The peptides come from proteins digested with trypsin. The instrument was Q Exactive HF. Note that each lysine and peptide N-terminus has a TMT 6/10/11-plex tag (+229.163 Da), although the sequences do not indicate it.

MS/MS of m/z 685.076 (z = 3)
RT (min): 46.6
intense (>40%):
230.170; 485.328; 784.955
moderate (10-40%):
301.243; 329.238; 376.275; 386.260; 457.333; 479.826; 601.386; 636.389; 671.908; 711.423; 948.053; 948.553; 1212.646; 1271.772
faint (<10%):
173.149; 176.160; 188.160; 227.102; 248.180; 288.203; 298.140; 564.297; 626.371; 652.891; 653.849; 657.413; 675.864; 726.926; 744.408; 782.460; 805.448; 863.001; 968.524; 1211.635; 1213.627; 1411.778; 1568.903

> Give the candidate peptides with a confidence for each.
VGVPEAPSEKPQK
Probability: 0.99

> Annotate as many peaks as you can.
whole tag = 230.170, b3 = 485.328, y10(2+) = 784.955, y3 = 601.386, b2 = 386.260, a3 = 457.333, y1 = 376.275, y7(2+) = 636.389, b1 = 329.238, a1 = 301.243, y8(2+) = 671.908, b5 = 711.423, y4(2+) = 479.826, y7 = 1271.772, b6 = 782.460, b10(2+) = 726.926, y12(2+) = 863.001, internal-PEA = 298.140, internal-PE = 227.102, y10 = 1568.903

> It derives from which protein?
Obscurin (OBSCN, A0A9L0SKN7), residues 5861 to 5873.

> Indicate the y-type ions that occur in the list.
y1, y3, y4, y7, y8, y10 and y12.

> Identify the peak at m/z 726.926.
That's b10(2+) at m/z 726.926, in other words the first 10 residues (VGVPEAPSEK), charge 2+.